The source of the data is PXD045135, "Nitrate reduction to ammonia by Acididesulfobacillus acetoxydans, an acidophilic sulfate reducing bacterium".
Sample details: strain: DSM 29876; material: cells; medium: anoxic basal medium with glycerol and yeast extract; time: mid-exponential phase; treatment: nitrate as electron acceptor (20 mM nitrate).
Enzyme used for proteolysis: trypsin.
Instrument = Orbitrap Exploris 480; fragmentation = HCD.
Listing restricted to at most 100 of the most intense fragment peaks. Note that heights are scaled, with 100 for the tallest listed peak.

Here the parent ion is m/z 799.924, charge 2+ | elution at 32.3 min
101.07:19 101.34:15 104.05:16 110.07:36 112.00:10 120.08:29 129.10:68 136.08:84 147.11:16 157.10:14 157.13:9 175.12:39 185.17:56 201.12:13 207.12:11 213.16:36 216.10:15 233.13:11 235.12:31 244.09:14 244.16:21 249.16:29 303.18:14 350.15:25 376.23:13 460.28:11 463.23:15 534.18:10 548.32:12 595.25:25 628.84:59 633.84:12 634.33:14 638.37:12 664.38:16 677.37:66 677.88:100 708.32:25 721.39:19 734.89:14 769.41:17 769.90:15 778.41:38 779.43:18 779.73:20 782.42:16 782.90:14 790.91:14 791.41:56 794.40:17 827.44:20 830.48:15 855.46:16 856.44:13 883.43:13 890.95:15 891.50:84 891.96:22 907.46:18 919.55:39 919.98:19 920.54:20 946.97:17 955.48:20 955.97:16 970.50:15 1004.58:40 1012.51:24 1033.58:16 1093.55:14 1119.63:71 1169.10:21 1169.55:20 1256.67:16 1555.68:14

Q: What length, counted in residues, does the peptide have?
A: 14 residues.

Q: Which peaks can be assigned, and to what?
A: immonium Q = 101.07; immonium H = 110.07; immonium F = 120.08; y(1) = 175.12; y(2) = 303.18; int. PHD = 350.15; int. PHDI = 463.23; b(6) = 595.25; y(10)(2+) = 628.84; y(5) = 664.38; y(11)(2+) = 677.37; y(11)(2+) M+1 = 677.88; b(7) = 708.32; y(6) = 778.41; precursor-18(2+) = 790.91; precursor-17(2+) = 791.41; y(7) = 891.50; y(8) = 1004.58; y(9) = 1119.63; y(10) = 1256.67

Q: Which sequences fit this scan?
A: GTSPHDIINTFLQR, very strong